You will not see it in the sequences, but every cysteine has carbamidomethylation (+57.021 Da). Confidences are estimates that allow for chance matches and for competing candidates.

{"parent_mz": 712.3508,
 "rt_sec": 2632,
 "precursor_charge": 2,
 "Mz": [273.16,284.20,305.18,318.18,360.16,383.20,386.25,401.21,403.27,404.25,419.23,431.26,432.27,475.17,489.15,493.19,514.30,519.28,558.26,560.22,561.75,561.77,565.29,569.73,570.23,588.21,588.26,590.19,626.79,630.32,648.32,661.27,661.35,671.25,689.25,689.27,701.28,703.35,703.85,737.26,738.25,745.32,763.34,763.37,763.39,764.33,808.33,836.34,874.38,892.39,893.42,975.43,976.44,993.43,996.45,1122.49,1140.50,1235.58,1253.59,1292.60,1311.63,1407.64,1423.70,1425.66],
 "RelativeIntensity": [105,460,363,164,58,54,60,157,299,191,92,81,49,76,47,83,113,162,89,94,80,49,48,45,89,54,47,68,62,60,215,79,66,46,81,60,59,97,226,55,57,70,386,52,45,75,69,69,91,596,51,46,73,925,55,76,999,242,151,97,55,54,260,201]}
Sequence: IGIFTEDEDVTGK (prob. 99%)
Formula: C62H98N14O24
Monoisotopic mass: 1422.6878 Da
Precursor error: -0.6 ppm
Bond coverage: 9 of 12
Observed mass: 1422.687 Da
Peak annotations: 1140.50 -> y10, 993.43 -> y9, 892.39 -> y8, 284.20 -> b3, 763.34 -> y7, 305.18 -> y3, 403.27 -> a4, 1423.70 -> prec, 1235.58 -> y11-H2O, 703.85 -> prec-NH3++, 648.32 -> y6, 404.25 -> y4, 318.18 -> internal GIF, 519.28 -> y5, 1253.59 -> y11, 514.30 -> b5-H2O, 1292.60 -> y12-H2O, 703.35 -> prec-H2O++, 419.23 -> internal GIFT, 874.38 -> y8-H2O, 493.19 -> internal FTED, 431.26 -> b4, 561.75 -> y10-H2O++, 1122.49 -> y10-H2O, 745.32 -> y7-H2O, 661.35 -> b6, 630.32 -> y6-H2O, 489.15 -> internal EDED, 975.43 -> y9-H2O

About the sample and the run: Enzyme used for proteolysis: trypsin. Acquisition was done on timsTOF Pro.